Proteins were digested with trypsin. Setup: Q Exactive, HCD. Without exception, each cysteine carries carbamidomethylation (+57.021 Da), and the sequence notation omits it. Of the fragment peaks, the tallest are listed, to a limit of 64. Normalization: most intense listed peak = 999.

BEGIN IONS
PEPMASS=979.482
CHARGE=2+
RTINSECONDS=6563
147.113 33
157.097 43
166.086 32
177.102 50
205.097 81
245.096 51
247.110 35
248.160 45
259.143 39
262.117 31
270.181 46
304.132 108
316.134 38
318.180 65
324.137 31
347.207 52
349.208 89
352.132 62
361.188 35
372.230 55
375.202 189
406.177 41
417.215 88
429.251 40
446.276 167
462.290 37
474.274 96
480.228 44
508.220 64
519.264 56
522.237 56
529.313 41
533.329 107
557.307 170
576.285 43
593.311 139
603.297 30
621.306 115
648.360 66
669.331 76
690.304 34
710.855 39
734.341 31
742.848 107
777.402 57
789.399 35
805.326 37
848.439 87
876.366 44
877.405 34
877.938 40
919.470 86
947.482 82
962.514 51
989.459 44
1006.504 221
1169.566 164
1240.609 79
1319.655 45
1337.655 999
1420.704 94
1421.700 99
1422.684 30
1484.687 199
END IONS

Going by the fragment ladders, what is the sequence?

The 2+ precursor at m/z 979.482 corresponds to a neutral mass of 1956.949 Da.

We read the y series from the C-terminus, starting from water plus a proton (19.018):
y1 147.113: +128.095 = K
y2 248.160: +101.047 = T
y3 349.208: +101.048 = T
y4 462.290: +113.082 = L/I
y5 533.329: +71.039 = A
y6 648.360: +115.031 = D
y7 777.402: +129.042 = E
y8 848.439: +71.037 = A
y9 919.470: +71.031 = A
y10 1006.504: +87.034 = S
y11 1169.566: +163.062 = Y
y12 1240.609: +71.043 = A
y13 1337.655: +97.046 = P
y14 1484.687: +147.032 = M(+15.99)
From the final y ion to the whole peptide (MH+): 473.27 = an unresolved gap

b series, N-terminal residue first, counted from a proton (1.007):
b2 205.097: +204.090 = a gap consistent with F + G
b3 318.180: +113.083 = L/I
b4 375.202: +57.022 = G
b5 474.274: +99.072 = V
b6 621.306: +147.032 = M(+15.99)
b8 789.399: +168.093 = a gap consistent with A + P

Putting the steps together: (204.090 Da)LGVM[Oxidation]PAYSAAEDALTTK. This is not a full sequence. I and L are not distinguished.

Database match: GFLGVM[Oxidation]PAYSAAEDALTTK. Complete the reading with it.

- GF: calculated 204.090, observed 204.090
The whole peptide comes to 1956.950 Da, against 1956.949 measured.

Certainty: 0.99
Peak labels: 147.11 (y_1), 157.10 (int(GV)), 177.10 (a_2), 205.10 (b_2), 245.10 (int(M[Oxidation]P)), 247.11 (int(VM[Oxidation])), 248.16 (y_2), 270.18 (int(LGV)), 304.13 (int(GVM[Oxidation])), 316.13 (int(M[Oxidation]PA)), 318.18 (b_3), 347.21 (a_4), 349.21 (y_3), 375.20 (b_4), 417.22 (int(LGVM[Oxidation])), 446.28 (a_5), 462.29 (y_4), 474.27 (b_5), 533.33 (y_5), 557.31 (b_6-CH4SO), 576.29 (y_11-H2O²⁺), 593.31 (a_6), 603.30 (b_6-H2O), 621.31 (b_6), 648.36 (y_6), 669.33 (y_13²⁺), 710.86 (y_14-CH4SO²⁺), 734.34 (y_14-NH3²⁺), 742.85 (y_14²⁺), 777.40 (y_7), 789.40 (b_8), 848.44 (y_8), 919.47 (y_9), 947.48 (precursor-CH4SO²⁺), 1006.50 (y_10), 1169.57 (y_11), 1240.61 (y_12), 1319.66 (y_13-H2O), 1337.66 (y_13), 1484.69 (y_14)